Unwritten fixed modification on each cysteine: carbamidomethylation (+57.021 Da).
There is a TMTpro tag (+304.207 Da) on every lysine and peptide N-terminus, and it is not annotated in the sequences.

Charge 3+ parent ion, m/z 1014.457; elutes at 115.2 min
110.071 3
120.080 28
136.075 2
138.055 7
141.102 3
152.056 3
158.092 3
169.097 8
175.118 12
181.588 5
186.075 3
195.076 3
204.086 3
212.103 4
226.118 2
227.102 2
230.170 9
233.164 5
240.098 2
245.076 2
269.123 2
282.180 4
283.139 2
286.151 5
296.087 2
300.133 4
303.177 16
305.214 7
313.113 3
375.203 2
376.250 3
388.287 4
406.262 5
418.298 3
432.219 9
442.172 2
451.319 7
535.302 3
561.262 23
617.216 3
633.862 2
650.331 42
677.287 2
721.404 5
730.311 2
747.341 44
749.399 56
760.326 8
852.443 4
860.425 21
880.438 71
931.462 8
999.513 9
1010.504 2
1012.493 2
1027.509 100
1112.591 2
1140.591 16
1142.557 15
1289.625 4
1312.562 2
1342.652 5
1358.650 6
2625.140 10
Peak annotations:
- 175.118: y1
- 303.177: y2
- 432.219: y3
- 561.262: y4
- 747.341: y5
- 860.425: y6
- 931.462: y7
- 1142.557: y9
- 1289.625: y10
- 406.262: b1
- 535.302: b2
- 650.331: b3
- 749.399: b4
- 880.438: b5
- 1027.509: b6
- 1140.591: b7
- 1342.652: b9
- 158.092: y1-17
- 286.151: y2-17
- 730.311: y5-17
- 1010.504: y8-18
- 1358.650: y11-98
- 721.404: a4
- 852.443: a5
- 999.513: a6
- 1112.591: a7
- 141.102: internal PA-28
- 169.097: internal PA
- 212.103: internal NP
- 245.076: internal ED
- 282.180: internal PAL
- 283.139: internal NPA
- 120.080: immonium F
- 305.214: cleaved tag
Best hit: TEDVMFISDNES[Phospho]FNPALWEEQR
Conf.: 99%
Modified residues: phosphorylation on S12; Elemental formula: C124[13C]7H195N30[15N]2O47PS; Theoretical neutral mass: 3040.3486 Da; Share of listed intensity explained: 83%; Bond coverage: 17 of 21; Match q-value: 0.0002; Order taken from the database: S8-D9, N10-S12, N14-P15

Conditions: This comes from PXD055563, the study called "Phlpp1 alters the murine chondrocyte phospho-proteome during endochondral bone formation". Derived from Mus musculus. Cell lysis in SDS/TEAB, S-trap trypsin digestion, TMTpro labelling, basic pH fractionation into 12 concatenated fractions; part analysed as total proteome, rest Fe-NTA phosphopeptide enriched; nanoLC C18 120 min gradient, Orbitrap Eclipse DDA. Sample details: material: chondrocytes; extract: phosphopeptide enriched (Fe-NTA); fraction: 11. Protein cleavage by trypsin.